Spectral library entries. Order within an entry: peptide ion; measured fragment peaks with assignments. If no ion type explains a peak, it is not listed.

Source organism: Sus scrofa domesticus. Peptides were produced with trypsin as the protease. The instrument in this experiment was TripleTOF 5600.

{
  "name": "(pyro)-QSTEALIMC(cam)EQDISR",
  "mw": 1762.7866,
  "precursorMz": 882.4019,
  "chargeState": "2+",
  "masses": [231.098, 262.151, 282.108, 375.240, 411.150, 421.121, 482.193, 490.266, 500.199, 613.277, 618.321, 726.371, 747.377, 907.402, 1038.433, 1151.512, 1264.610],
  "heights": [9, 7, 9, 9, 15, 7, 9, 9, 57, 26, 9, 18, 11, 30, 100, 81, 18],
  "label": ["internal TE", "y2", "b3-H2O", "y3", "b4-H2O", "internal MC(cam)E", "b5-H2O", "y4", "b5", "b6", "y5", "b7", "y6", "y7", "y8", "y9", "y10"]
}
Match confidence: 99%

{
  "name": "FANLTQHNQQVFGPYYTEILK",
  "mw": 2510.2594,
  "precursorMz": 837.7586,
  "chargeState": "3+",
  "masses": [120.082, 136.074, 219.114, 333.155, 527.754, 603.370, 766.427, 873.433, 926.452, 929.481, 1026.556, 1054.512, 1083.561, 1182.568, 1230.651, 1281.644, 1329.711, 2293.131],
  "heights": [33, 34, 18, 40, 21, 16, 38, 21, 20, 52, 59, 25, 77, 37, 100, 23, 28, 18],
  "label": ["imm F", "imm Y", "b2", "b3", "b9^2+", "y5", "y6", "b15^2+", "b8", "y7", "y8", "b9", "y9", "b10", "y10", "b11", "y11", "y19"]
}
Match confidence: 99%